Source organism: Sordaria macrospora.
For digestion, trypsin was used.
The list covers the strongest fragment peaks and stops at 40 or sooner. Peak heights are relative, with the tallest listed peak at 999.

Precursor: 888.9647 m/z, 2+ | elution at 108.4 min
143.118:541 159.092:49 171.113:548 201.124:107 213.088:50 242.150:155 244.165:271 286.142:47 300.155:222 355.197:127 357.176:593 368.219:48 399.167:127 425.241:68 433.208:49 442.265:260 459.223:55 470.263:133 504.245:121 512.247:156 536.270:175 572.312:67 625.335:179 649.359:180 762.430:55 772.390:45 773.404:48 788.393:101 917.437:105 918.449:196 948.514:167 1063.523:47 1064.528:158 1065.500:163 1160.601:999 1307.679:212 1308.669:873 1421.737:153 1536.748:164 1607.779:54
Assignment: GIADIFPDWLLYEPK
Probability: 0.99
PTMs: none
Elemental formula: C87H125N17O23
Calculated mass: 1775.9134 Da
Precursor mass error: +0.8 ppm
Source protein: tRNA wybutosine-synthesizing protein 4 (SMACR_04141, A0A8S8ZQL8)
Residues whose order the peaks leave open: G1-I2, P7-D8, Y12-E13, P14-K15
Explained peaks: 143.118 [a2], 159.092 [imm(W)], 171.113 [b2], 213.088 [int. PD], 242.150 [b3], 244.165 [y2], 300.155 [int. IAD], 355.197 [y3-H2O], 357.176 [b4], 399.167 [int. PDW], 442.265 [a5], 470.263 [b5], 512.247 [int. PDWL], 536.270 [y4], 625.335 [int. PDWLL], 649.359 [y5], 762.430 [y6], 788.393 [int. PDWLLY], 948.514 [y7], 1160.601 [y9], 1307.679 [y10]